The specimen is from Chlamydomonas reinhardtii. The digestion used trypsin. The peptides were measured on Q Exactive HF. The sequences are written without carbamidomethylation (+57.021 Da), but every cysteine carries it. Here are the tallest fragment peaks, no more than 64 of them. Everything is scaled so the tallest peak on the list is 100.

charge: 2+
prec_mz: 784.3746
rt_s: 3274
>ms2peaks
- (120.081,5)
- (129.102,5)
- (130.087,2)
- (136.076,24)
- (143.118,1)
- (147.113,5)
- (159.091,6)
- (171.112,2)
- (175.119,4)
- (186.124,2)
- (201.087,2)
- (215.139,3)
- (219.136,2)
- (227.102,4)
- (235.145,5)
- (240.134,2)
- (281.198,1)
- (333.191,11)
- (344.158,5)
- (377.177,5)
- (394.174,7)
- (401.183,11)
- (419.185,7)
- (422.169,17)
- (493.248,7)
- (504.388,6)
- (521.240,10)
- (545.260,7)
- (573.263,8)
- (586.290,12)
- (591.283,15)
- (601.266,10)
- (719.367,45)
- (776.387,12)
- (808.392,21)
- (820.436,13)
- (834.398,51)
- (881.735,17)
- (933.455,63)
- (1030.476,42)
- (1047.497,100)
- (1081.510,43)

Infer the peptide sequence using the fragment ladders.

Precursor neutral mass is 1566.735 Da (m/z 784.3746, charge state 2+).

y ladder from the C-terminus, baseline water + proton = 19.018:
y1 147.113: +128.095 = K
y2 333.191: +186.078 = W
y4 591.283: +258.092 = perhaps E + E
y5 719.367: +128.084 = K
y6 834.398: +115.031 = D
y7 933.455: +99.057 = V
y8 1047.497: +114.042 = N
The last y ion falls 520.24 short of MH+, which corresponds to a gap, left open

b ions: N-terminus first, starting mass one proton (1.007):
b(n) 422.169: +421.162 = a gap, left open
b(n) 521.240: +99.071 = V

Sequence with mass gaps: [gap 421.162]VNVDK[gap 258.092]WK.

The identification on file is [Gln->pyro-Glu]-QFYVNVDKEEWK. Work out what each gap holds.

421.162: [Gln->pyro-Glu]-QFY, 421.164 by calculation
258.092: EE, 258.085 by calculation
Calculated mass 1566.735 Da; observed 1566.735 Da.

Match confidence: 99%
Marked peaks:
F immonium 120.081
y1-H2O 129.102
y1-NH3 130.087
Y immonium 136.076
y1 147.113
W immonium 159.091
y2 333.191
a3 394.174
b3 422.169
b4 521.240
y4-H2O 573.263
y4 591.283
y5 719.367
y6 834.398
y7 933.455
y8-NH3 1030.476
y8 1047.497